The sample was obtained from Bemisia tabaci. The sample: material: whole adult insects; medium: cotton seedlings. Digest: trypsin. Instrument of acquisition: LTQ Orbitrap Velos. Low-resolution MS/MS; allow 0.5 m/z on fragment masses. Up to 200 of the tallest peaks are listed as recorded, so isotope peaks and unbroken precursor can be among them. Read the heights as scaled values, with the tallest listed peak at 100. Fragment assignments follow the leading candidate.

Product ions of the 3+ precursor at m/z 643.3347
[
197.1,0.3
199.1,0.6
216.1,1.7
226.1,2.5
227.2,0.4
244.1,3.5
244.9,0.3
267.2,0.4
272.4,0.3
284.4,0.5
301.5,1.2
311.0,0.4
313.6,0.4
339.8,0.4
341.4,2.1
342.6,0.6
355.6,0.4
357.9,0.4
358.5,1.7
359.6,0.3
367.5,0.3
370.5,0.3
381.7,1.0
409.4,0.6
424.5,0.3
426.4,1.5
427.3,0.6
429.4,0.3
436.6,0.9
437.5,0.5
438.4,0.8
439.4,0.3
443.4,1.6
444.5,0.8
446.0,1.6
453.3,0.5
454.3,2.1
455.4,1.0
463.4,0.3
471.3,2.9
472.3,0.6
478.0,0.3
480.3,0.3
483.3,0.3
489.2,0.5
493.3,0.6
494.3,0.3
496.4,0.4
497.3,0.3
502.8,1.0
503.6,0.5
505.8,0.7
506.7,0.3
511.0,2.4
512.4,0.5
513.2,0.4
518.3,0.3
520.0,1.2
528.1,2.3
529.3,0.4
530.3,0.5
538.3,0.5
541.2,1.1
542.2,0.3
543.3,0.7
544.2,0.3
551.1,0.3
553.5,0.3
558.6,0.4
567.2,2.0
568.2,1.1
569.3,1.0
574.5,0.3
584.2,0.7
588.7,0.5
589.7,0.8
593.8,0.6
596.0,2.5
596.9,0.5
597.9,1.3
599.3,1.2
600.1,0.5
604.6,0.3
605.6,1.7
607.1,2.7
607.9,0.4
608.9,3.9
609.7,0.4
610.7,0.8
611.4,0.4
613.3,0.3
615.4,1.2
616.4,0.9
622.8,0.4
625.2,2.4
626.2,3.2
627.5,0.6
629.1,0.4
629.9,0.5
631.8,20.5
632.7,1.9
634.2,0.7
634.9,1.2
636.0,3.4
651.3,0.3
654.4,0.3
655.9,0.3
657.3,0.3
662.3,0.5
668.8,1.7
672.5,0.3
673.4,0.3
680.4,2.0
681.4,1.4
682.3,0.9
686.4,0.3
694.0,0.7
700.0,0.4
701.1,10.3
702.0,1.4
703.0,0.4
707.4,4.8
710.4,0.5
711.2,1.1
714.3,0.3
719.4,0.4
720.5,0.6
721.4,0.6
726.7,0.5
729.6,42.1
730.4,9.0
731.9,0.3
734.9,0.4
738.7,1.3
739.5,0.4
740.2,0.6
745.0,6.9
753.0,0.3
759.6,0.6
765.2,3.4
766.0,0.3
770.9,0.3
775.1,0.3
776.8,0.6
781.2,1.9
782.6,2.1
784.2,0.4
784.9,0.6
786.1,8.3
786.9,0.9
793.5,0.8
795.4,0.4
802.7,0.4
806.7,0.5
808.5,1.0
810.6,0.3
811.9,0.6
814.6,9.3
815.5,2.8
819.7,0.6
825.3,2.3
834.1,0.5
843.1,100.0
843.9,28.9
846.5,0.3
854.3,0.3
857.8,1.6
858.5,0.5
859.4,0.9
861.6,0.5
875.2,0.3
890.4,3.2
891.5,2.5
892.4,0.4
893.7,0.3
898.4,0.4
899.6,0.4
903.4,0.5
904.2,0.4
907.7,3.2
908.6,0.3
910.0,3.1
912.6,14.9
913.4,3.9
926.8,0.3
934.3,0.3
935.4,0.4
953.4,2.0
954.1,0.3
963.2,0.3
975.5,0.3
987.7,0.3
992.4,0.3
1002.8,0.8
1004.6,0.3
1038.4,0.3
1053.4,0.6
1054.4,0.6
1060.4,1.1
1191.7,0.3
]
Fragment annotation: {"890.4": "y8", "596.0": "y10^2+", "701.1": "y12^2+", "729.6": "y13^2+", "786.1": "y14^2+", "814.6": "y15^2+", "843.1": "y16^2+", "907.7": "y17^2+", "244.1": "b2", "471.3": "b5", "528.1": "b6", "625.2": "b7", "226.1": "b2-H2O", "454.3": "b5-NH3", "472.3": "b5 isotope"}
Proposed peptide: NEGGLGPIHYPLLADFSK (almost certain, 99%)
Monoisotopic mass: 1926.9840 Da | Precursor error: -0.9 ppm | Bond coverage: 9 of 17 | Protein's organism: Bemisia tabaci | Neutral mass: 1926.982 Da | Residues whose order the peaks leave open: H9-Y10, P11-K18